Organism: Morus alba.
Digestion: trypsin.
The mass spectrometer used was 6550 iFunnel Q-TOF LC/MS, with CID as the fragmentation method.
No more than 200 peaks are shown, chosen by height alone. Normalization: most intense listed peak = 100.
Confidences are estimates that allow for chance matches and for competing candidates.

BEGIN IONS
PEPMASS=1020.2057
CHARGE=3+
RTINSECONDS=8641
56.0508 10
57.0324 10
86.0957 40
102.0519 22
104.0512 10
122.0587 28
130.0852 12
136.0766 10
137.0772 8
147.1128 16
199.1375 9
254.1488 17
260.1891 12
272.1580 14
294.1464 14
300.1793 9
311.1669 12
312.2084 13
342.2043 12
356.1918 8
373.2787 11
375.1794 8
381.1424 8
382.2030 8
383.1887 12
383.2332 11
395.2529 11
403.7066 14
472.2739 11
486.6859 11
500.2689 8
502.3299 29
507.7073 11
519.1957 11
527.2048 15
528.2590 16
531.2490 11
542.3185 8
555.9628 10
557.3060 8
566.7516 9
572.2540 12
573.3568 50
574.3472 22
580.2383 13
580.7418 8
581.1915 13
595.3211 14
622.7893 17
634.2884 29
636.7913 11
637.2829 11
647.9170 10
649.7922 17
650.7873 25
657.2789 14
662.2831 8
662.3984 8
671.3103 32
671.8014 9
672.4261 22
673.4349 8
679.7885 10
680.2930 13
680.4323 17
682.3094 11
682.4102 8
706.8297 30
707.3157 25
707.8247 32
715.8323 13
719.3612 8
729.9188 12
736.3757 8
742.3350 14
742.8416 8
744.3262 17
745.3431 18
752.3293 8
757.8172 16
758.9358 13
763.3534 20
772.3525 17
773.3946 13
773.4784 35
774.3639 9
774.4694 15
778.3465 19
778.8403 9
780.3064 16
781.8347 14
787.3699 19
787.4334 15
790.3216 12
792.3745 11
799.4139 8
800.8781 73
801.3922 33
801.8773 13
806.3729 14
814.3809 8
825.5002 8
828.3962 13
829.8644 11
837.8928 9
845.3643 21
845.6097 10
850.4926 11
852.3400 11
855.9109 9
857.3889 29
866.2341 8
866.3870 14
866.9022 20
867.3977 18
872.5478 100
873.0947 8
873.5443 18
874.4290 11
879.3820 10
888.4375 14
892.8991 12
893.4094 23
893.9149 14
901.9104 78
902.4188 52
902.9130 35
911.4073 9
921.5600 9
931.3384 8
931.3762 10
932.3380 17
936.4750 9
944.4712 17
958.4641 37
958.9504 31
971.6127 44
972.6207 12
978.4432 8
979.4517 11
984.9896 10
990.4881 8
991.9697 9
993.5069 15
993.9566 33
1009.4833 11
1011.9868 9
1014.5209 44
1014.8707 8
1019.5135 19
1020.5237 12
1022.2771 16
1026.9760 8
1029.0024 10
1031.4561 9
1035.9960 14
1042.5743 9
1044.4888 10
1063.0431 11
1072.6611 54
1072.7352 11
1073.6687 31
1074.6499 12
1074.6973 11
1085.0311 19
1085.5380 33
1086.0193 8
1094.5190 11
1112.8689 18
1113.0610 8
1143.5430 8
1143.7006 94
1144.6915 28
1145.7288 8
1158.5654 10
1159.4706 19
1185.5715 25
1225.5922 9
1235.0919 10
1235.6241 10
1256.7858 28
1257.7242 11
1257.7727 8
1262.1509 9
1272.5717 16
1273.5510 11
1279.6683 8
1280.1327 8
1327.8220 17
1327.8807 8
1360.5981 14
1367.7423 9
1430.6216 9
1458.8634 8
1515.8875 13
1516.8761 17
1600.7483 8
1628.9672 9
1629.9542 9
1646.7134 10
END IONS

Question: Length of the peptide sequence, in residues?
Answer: 28 residues.

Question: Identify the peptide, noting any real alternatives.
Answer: YMQQHNEVELSALGMAIATVVTVAEILK
Probability correct: 0.99

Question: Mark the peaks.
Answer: 86.0957 imm(L/I), 104.0512 imm(M), 130.0852 y1-NH3, 136.0766 imm(Y), 147.1128 y1, 342.2043 internal VEL, 373.2787 y3, 502.3299 y4, 573.3568 y5, 580.2383 b9++, 580.7418 b9++ iso1, 636.7913 b10++, 671.3103 b11-H2O++, 671.8014 b11-NH3++, 672.4261 y6, 673.4349 y6 iso1, 680.2930 b11++, 706.8297 b12-H2O++, 707.3157 b12-NH3++, 715.8323 b12++, 763.3534 b13-H2O++, 772.3525 b13++, 773.4784 y7, 792.3745 b14-NH3++, 800.8781 b14++, 850.4926 y17++, 857.3889 b15-H2O++, 866.3870 b15++, 872.5478 y8, 873.5443 y8 iso1, 892.8991 b16-H2O++, 893.4094 b16-NH3++, 893.9149 b16-NH3++ iso1, 901.9104 b16++, 902.4188 b16++ iso1, 902.9130 b16++ iso2, 931.3762 b7, 958.4641 b17++, 971.6127 y9, 972.6207 y9 iso1, 984.9896 b18-H2O++, 993.9566 b18++, 1014.5209 parent-NH3+++, 1035.9960 b19-NH3++, 1044.4888 b19++, 1072.6611 y10, 1073.6687 y10 iso1, 1085.0311 b20-H2O++, 1085.5380 b20-NH3++, 1143.7006 y11, 1159.4706 b9, 1185.5715 b22-NH3++, 1235.0919 b23-NH3++, 1256.7858 y12, 1272.5717 b10, 1327.8220 y13, 1430.6216 b12, 1458.8634 y14, 1515.8875 y15, 1600.7483 b14, 1628.9672 y16